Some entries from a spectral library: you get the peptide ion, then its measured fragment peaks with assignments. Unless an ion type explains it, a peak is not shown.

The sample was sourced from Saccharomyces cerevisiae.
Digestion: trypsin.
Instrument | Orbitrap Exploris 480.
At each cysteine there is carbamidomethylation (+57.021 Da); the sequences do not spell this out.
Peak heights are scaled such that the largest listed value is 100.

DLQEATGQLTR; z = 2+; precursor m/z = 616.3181
- 101.072 <41> imm Q
- 175.120 <15> y1
- 201.124 <100> a2
- 229.120 <28> b2
- 258.110 <22> internal QE
- 357.174 <15> b3
- 493.256 <44> y9-H2O^2+
- 574.331 <46> y5
- 675.376 <53> y6
- 728.405 <16> y7-H2O
- 746.414 <80> y7
- 857.456 <14> y8-H2O
- 875.457 <81> y8
- 986.477 <15> y9-NH3
- 1003.507 <14> y9
Posterior probability: 99%

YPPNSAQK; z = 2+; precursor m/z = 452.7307
- 129.102 <23> y1-H2O
- 130.087 <9> y1-NH3
- 136.076 <59> imm Y
- 147.113 <8> y1
- 212.102 <5> internal PN
- 233.128 <41> a2
- 258.144 <7> y2-NH3
- 261.124 <9> b2
- 322.673 <9> y6^2+
- 371.197 <36> y7^2+
- 498.233 <6> internal PNSAQ
- 547.281 <7> y5
- 595.287 <5> internal PPNSAQ
- 627.307 <8> y6-NH3
- 644.335 <100> y6
- 741.387 <12> y7
Posterior probability: 95%